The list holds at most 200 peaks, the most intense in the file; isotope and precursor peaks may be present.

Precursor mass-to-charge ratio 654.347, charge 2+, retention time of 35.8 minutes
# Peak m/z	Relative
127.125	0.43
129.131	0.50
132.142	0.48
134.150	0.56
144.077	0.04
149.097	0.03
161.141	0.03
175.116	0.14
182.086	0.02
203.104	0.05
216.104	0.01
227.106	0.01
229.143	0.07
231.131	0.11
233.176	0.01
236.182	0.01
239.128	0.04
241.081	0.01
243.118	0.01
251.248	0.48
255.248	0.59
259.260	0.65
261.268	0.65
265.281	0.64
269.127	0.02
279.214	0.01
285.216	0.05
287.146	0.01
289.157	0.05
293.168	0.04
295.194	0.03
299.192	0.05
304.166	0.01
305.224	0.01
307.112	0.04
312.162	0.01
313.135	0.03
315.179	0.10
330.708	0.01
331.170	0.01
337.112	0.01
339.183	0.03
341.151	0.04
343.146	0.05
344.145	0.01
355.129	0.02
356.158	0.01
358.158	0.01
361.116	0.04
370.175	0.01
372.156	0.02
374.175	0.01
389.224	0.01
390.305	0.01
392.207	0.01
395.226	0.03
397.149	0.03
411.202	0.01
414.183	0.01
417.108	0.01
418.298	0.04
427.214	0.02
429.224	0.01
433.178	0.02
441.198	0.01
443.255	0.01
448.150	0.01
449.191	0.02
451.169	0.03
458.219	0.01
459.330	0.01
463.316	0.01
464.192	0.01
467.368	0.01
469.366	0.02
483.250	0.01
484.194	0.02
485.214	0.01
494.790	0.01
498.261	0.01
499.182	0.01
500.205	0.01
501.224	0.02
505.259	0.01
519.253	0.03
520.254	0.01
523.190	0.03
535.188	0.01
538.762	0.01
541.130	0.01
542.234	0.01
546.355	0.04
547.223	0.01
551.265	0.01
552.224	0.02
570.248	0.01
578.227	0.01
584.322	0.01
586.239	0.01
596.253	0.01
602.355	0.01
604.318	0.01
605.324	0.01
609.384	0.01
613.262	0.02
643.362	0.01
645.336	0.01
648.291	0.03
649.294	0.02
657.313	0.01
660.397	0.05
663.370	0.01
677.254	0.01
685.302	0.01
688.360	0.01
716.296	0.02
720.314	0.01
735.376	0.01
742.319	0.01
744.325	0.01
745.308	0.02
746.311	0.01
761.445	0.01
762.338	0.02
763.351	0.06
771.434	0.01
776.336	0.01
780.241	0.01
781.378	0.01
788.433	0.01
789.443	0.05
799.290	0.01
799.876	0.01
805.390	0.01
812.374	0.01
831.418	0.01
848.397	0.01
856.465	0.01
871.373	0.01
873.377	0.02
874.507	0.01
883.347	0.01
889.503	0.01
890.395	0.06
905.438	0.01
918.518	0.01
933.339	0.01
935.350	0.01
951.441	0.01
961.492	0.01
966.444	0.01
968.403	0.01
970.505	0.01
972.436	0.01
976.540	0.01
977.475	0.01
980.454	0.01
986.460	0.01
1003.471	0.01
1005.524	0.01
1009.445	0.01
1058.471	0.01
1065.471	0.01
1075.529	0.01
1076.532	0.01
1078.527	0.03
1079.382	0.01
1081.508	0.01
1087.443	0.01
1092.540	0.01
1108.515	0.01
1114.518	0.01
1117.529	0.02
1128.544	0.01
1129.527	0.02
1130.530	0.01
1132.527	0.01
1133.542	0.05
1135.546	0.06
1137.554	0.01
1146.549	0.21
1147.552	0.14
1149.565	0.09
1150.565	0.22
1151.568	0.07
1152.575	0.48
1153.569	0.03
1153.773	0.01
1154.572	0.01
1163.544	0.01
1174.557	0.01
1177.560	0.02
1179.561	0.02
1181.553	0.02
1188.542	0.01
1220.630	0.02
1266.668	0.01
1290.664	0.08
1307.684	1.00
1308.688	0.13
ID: (tmtpro)-LQNEQSER - strong
Chemical formula: C47[13C]7H91N15[15N]2O20; Backbone bonds with an ion: 6 of 7; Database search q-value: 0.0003; Observed mass: 1306.679 Da
Fragment matches: {"1307.684": "p", "134.150": "reporter ion", "129.131": "reporter ion", "132.142": "reporter ion", "127.125": "reporter ion", "175.116": "y1", "1308.688": "p iso1", "890.395": "y7", "660.397": "b3", "789.443": "b4", "546.355": "b2", "418.298": "b1", "519.253": "y4", "648.291": "y5", "762.338": "y6", "649.294": "y5 iso1", "873.377": "y7-NH3", "745.308": "y6-NH3", "390.305": "a1", "746.311": "y6-NH3 iso1", "520.254": "y4 iso1", "304.166": "y2", "761.445": "a4", "645.336": "p-H2O++", "643.362": "b3-NH3", "771.434": "b4-H2O", "744.325": "y6-H2O"}

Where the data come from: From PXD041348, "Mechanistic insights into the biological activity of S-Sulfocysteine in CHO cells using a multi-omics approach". Biological source: Cricetulus griseus. Recorded for this sample: run type: fraction series; strain: CHO-K1 GS; material: cells; extract: tryptic peptides, high pH reversed-phase fraction; fraction: fraction 1. Protein digestion was performed with trypsin. The instrument was timsTOF Pro.